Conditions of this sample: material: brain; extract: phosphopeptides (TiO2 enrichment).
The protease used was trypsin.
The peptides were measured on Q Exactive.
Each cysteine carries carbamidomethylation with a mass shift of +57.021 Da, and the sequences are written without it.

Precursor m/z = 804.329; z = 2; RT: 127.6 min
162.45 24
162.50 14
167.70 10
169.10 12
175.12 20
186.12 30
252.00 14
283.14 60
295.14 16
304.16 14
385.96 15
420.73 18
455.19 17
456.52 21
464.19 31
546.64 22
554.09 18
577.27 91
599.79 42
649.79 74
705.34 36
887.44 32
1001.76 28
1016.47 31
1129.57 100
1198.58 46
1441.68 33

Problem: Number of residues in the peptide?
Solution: Residue count: 12.

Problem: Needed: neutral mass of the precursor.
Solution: Using (m/z − 1.00728) × 2, the mass is 1606.643 Da.

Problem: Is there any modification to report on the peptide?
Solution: Yes - phosphorylation on S3 and phosphorylation on S6.

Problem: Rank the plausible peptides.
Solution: NVS(ph)LES(ph)LQLCER (0.99)

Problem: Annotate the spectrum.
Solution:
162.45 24 ?
162.50 14 ?
167.70 10 ?
169.10 12 ?
175.12 20 y1
186.12 30 a2
252.00 14 ?
283.14 60 b3-H3PO4
295.14 16 ?
304.16 14 y2
385.96 15 ?
420.73 18 ?
455.19 17 ?
456.52 21 ?
464.19 31 y3
546.64 22 ?
554.09 18 ?
577.27 91 y4
599.79 42 ?
649.79 74 ?
705.34 36 y5
887.44 32 y7-H3PO4
1001.76 28 ?
1016.47 31 y8-H3PO4
1129.57 100 y9-H3PO4
1198.58 46 ?
1441.68 33 ?

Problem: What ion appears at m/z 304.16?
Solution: Ion y2 is the peak at m/z 304.16: the last 2 residues (ER), charge 1+.

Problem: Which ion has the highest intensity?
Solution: Peak m/z 1129.57 -> y9-H3PO4: the last 9 residues (LESLQLCER), charge 1+ after loss of phosphoric acid.

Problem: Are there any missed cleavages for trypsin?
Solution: Count: 0.

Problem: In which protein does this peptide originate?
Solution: Phytanoyl-CoA 2-hydroxylase interacting protein-like a isoform X1 (phyhipla, A0A6P6R6Q1, Carassius auratus), residues 23 to 34; number of other genes with the same peptide: 1.